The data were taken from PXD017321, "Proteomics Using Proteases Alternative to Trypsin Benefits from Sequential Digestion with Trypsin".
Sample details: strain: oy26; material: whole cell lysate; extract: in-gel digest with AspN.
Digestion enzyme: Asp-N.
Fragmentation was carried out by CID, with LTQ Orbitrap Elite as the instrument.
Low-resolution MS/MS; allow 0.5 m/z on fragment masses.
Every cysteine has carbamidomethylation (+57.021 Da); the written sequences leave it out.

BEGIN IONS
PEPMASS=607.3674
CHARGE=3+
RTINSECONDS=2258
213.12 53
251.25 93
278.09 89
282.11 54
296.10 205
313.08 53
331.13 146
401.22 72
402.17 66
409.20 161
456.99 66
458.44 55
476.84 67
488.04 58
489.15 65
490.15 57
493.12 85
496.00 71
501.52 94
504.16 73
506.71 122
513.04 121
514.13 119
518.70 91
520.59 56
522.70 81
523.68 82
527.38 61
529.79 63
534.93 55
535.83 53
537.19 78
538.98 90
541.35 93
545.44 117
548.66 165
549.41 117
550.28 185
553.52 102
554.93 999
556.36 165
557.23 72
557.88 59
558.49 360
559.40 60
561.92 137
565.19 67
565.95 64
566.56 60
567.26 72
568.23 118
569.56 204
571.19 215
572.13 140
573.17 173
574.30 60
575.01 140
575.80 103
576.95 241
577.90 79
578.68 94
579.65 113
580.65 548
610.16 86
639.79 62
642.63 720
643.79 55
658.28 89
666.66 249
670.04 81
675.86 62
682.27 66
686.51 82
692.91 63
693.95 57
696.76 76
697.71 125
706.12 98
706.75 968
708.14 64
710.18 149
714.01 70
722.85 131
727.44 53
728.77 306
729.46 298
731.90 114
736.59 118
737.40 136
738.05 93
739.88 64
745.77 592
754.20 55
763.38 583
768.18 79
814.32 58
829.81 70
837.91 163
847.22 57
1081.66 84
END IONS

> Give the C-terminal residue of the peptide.
It is lysine (K).

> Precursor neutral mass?
Take the m/z, subtract 1.00728, multiply what remains by 3, and you get 1819.080 Da.

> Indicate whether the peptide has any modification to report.
No, there is none to report.

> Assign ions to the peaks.
331.13 [y3+ +PSK]; 489.15 [y5+ +SA]; 550.28 [y10++]; 642.63 [y13++ +GGA]; 706.75 [y14++ +K]; 763.38 [y15++ +L]; 554.93 [y16+++ +H]; 578.68 [y17+++ +A]; 296.10 [b3+ +SAH]; 409.20 [b4+ +L]; 537.19 [b5+ +K]; 553.52 [b11++]; 610.16 [b12++ +I]; 666.66 [b13++ +I]; 710.18 [b14++ +S]; 745.77 [b15++ +A]; 837.91 [b17++ +PS]; 278.09 [b3-H2O+]; 736.59 [b15-H2O++]

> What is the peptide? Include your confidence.
SAHLKGGAKRVIISAPSK
Confidence in the match: secure, 99%
Also possible: none

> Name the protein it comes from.
Glyceraldehyde-3-phosphate dehydrogenase 2 (gpd3, O43026), residues 109 to 126; number of other genes with the same peptide: 1.

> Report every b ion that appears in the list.
b3, b4, b5, b11, b12, b13, b14, b15 and b17.